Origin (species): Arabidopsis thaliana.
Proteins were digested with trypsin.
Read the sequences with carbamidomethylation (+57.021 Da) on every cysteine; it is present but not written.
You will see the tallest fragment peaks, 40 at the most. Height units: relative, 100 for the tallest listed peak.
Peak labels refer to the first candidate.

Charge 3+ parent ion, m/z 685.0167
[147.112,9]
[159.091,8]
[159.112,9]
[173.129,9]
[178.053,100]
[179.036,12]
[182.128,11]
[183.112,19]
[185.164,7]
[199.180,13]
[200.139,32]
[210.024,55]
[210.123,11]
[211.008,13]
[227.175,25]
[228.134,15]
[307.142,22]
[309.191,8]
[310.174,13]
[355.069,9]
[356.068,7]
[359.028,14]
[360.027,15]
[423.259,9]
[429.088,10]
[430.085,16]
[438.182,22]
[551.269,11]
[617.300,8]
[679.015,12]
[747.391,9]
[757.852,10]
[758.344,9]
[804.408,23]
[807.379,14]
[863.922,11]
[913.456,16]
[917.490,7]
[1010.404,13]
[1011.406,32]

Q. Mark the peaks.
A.
147.112 y1
307.142 y2
438.182 y3
551.269 y4
747.391 y6
804.408 y7
917.490 y8
757.852 y13^2
807.379 y14^2
863.922 y15^2
913.456 y16^2
228.134 b2
210.123 b2-H2O
309.191 b3-H2O
310.174 b3-NH3
423.259 b4-NH3
200.139 a2
679.015 parent-H2O^3

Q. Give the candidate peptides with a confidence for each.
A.
* QVVLVGDHCQLGPVIMCK, probability 99%

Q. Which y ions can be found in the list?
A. y1, y2, y3, y4, y6, y7, y8, y13, y14, y15 and y16.

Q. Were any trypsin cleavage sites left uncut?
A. No.

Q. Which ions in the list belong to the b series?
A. b2.

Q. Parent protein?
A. Regulator of nonsense transcripts 1 homolog (UPF1, Q9FJR0), residues 676 to 693.